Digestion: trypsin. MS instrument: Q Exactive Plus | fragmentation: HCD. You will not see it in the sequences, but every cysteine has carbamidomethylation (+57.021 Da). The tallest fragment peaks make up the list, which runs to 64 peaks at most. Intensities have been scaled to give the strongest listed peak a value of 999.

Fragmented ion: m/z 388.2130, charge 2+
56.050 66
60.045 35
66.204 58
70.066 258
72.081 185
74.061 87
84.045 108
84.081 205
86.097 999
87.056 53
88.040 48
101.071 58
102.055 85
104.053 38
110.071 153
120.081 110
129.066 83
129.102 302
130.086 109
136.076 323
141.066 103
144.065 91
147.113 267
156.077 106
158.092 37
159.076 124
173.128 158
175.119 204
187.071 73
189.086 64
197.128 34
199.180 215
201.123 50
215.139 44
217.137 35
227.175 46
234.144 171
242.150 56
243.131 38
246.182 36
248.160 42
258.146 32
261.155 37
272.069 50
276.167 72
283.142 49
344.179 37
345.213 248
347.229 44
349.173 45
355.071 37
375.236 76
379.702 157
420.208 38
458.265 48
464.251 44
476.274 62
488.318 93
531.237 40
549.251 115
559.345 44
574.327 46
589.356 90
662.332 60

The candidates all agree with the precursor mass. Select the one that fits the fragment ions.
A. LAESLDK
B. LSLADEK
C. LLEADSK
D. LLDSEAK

C; LLEADSK. b and y ion matches: 2 for A, 3 for B, 7 for C and 4 for D.

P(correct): 0.99
Annotation:
mz,ion
147.11,y1
234.14,y2
349.17,y3
420.21,y4
549.25,y5
662.33,y6
227.18,b2
129.10,y1-H2O
130.09,y1-NH3
531.24,y5-H2O
199.18,a2
379.70,precursor-NH3²⁺
60.05,S immonium
84.05,E-H2O immonium
84.08,K-NH3 immonium
86.10,L/I immonium
88.04,D immonium
102.06,E immonium